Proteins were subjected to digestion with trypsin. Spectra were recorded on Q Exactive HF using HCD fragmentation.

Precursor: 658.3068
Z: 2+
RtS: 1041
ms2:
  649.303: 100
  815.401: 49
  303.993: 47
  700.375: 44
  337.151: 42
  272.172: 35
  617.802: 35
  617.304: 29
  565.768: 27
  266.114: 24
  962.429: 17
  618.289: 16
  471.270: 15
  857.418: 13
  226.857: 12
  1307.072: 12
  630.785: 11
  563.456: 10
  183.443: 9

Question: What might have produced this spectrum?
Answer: QGPAM(ox)DGTAAQPR
Conf.: 0.99

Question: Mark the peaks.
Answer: 649.303 is p-H2O++, 815.401 is y8+, 700.375 is y7+, 337.151 is b4-NH3+, 272.172 is y2+, 565.768 is y11++, 266.114 is b3-NH3+, 962.429 is y9+, 471.270 is y4+

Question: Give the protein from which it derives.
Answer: 3-phosphoinositide-dependent protein kinase 1 (PDPK1, A0AAA9S663), residues 48 to 60.

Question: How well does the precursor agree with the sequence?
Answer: Expected m/z 658.3066; deviation +0.3 ppm.

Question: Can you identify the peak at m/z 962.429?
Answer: Identity of m/z 962.429: y9+ - the last 9 residues (MDGTAAQPR), charge 1+.

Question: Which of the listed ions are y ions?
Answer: y2, y4, y7, y8, y9 and y11.